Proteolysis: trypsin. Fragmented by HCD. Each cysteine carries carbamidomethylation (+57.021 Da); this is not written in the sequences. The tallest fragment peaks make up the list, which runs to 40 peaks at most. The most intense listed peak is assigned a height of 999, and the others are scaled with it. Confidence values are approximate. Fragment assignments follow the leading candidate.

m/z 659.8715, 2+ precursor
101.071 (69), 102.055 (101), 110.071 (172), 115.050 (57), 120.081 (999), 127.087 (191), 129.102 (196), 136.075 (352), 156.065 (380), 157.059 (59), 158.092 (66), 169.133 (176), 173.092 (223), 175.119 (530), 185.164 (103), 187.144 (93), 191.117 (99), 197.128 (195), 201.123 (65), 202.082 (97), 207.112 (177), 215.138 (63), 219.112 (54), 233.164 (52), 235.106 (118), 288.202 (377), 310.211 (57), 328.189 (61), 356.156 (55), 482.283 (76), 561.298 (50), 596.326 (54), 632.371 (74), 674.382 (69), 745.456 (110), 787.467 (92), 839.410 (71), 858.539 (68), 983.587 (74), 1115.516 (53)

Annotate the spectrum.
175.119: y1, 288.202: y2, 136.075: imm(Y), 207.112: a2, 235.106: b2, 787.467: y7, 983.587: y9, 674.382: y6, 158.092: y1-NH3, 310.211: int. PVL, 561.298: y5

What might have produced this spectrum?
YATPVLLSADIR
Match confidence: 0.99

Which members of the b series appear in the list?
b2.